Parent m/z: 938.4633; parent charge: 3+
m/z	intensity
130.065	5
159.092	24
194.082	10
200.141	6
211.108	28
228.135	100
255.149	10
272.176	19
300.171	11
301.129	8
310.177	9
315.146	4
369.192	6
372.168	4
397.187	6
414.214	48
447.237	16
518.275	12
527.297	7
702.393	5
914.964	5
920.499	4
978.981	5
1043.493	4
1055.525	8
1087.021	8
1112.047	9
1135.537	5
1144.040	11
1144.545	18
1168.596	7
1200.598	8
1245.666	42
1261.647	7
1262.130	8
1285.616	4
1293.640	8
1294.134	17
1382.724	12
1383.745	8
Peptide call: VQWLNSEEAM(ox)NLHPVEFAALAHYK (confident, 99%)
Precursor mass error: +1.3 ppm
Explained intensity: 87%
Bond coverage: 13 of 23
Species: Homo sapiens
Observed mass: 2812.368 Da
Order not shown by the fragments: V1-Q2, E8-L12, P14-E16, F17-A18, A19-L20, Y23-K24
Identified fragments: y2+ = 310.177, y3+ = 447.237, y4+ = 518.275, y6+ = 702.393, y8+ = 920.499, y11+ = 1245.666, y12+ = 1382.724, y17++ = 978.981, y18++ = 1043.493, y19++ = 1087.021, y20++ = 1144.040, y21++ = 1200.598, y22++ = 1293.640, b2+ = 228.135, b3+ = 414.214, b4+ = 527.297, y20-CH4SO++ = 1112.047, y20-NH3++ = 1135.537, y21-CH4SO++ = 1168.596, b2-NH3+ = 211.108, b3-NH3+ = 397.187, a2+ = 200.141, internal-WL-CO = 272.176, internal-WL = 300.171, internal-HY = 301.129, internal-QW = 315.146, internal-AHY = 372.168, immonium W = 159.092, y20++ iso1 = 1144.545, y22++ iso1 = 1294.134

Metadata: The specimen is from Homo sapiens. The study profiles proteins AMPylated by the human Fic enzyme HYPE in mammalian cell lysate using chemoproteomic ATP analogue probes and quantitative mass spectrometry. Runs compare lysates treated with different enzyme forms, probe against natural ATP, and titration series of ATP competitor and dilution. Sample conditions: method: LC-MS/MS Q Exactive. The peptide ions were fragmented by HCD.